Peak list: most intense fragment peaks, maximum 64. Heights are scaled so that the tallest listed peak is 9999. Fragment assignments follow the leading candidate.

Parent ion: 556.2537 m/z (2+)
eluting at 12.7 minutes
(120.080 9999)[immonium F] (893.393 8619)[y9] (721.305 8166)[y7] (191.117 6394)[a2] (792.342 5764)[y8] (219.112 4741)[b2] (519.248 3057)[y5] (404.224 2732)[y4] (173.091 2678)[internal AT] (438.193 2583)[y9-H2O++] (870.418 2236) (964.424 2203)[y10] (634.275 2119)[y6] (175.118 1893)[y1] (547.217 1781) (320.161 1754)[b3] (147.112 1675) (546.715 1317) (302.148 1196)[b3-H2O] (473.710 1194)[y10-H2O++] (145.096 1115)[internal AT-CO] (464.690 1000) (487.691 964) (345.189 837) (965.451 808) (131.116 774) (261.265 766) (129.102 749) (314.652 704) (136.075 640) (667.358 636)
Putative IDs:
* FATASDDGTAR, probability 99%
Modified residues: none; Elemental formula: C45H70N14O19; Monoisotopic mass: 1110.4942 Da; Intensity explained: 82%; From protein: pre-mRNA 3' end processing protein pfs-2 (pfs-2, U4PCM1); Observed mass: 1110.493 Da; Order not fixed by the main ion series: G8-A10

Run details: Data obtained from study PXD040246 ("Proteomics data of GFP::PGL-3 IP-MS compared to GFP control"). Organism(s): Caenorhabditis elegans. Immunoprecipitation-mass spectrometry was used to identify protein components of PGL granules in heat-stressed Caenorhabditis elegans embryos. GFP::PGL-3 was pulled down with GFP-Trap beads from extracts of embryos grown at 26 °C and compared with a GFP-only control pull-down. The sample: material: embryos; treatment: heat stress (26 °C); extract: GFP-Trap immunoprecipitation. Enzyme: trypsin. Which instrument and fragmentation? Orbitrap Exploris 480 and HCD.